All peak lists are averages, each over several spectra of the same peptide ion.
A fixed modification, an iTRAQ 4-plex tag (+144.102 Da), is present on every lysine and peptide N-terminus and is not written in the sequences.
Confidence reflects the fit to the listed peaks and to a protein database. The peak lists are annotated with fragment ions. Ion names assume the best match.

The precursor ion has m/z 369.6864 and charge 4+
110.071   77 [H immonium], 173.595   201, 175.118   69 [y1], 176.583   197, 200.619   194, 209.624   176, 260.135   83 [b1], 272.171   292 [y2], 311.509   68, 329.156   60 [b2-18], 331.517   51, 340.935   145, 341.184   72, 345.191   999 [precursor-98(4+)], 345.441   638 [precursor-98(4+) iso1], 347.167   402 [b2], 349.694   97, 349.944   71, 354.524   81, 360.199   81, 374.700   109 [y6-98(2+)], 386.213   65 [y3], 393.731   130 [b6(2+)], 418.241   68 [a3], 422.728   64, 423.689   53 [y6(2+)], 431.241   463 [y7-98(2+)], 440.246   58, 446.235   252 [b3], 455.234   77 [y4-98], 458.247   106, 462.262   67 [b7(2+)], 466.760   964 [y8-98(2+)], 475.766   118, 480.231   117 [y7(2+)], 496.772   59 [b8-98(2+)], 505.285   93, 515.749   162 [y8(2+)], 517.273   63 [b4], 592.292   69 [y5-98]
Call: DSVALRHS[+79.9663]NPR - high
PTMs: phosphorylation on S8; Intensity explained: 74%

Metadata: Taxon: Mus musculus. The technique used to fragment the peptides was HCD.